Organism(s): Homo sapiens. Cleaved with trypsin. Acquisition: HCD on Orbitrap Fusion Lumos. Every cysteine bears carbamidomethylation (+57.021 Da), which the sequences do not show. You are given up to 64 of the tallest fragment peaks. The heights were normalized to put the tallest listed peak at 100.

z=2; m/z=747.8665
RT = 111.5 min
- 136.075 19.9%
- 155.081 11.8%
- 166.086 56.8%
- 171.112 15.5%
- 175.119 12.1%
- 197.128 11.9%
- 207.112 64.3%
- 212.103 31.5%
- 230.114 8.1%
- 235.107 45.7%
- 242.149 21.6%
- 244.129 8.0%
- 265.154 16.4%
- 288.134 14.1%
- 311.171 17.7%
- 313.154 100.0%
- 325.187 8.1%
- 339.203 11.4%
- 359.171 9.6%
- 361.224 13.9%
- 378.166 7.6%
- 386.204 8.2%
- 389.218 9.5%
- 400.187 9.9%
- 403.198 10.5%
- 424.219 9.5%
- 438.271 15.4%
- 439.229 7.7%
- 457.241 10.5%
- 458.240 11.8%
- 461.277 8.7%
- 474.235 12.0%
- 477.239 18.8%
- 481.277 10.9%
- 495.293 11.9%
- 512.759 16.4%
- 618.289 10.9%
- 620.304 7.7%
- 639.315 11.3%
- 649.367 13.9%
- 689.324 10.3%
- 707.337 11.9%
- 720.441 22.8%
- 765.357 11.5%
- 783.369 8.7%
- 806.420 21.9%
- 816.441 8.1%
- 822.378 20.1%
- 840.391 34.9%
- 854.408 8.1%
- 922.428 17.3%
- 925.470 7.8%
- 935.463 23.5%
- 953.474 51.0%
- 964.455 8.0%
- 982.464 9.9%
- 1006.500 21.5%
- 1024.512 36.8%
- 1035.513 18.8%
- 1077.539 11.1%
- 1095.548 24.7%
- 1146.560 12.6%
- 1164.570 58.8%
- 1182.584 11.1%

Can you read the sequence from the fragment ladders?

Precursor: m/z 747.8665; charge: 2+; neutral mass: 1493.718 Da.

y ions, from the C-terminus, starting at water plus a proton (19.018):
y1 166.086: +147.068 = F
y2 313.154: +147.068 = F
y3 400.187: +87.033 = S
From the final y ion to the whole peptide (MH+): 1094.54 = residues left unassigned

In the b series, reading runs from the N-terminus and begins at a proton (1.007):
b2 171.112: +170.105 = perhaps A + V, or G + L/I (order unknown)
b3 242.149: +71.037 = A
b4 389.218: +147.069 = F
b6 639.315: +250.097 = perhaps S + Y (order unknown)
b8 783.369: +144.054 = perhaps G + S (order unknown)
b9 840.391: +57.022 = G
b10 953.474: +113.083 = L/I
b11 1024.512: +71.038 = A
b12 1095.548: +71.036 = A
b13 1182.584: +87.036 = S
Final b -> MH+ less water: 294.13 = possibly F + F

From these steps alone: <170.105>AF<250.097><144.054>GLAASFF. Read L as L or I.

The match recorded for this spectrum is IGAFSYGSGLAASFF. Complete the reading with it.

170.105 = IG (calculated 170.106)
250.097 = SY (calculated 250.095)
144.054 = GS (calculated 144.053)
Peptide mass: 1493.719 Da (calculated).

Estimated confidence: confident
Annotated peaks: immonium Y = 136.075 | y1 = 166.086 | b2 = 171.112 | internal-FS-CO = 207.112 | internal-AAS-H2O = 212.103 | internal-AAS = 230.114 | internal-FS = 235.107 | b3 = 242.149 | y2 = 313.154 | a4 = 361.224 | b4 = 389.218 | y3 = 400.187 | b5-H2O = 458.240 | b6 = 639.315 | b8-H2O = 765.357 | b8 = 783.369 | b9-H2O = 822.378 | b9 = 840.391 | b10-H2O = 935.463 | b10 = 953.474 | b11-H2O = 1006.500 | b11 = 1024.512 | b12-H2O = 1077.539 | b12 = 1095.548 | b13-H2O = 1164.570 | b13 = 1182.584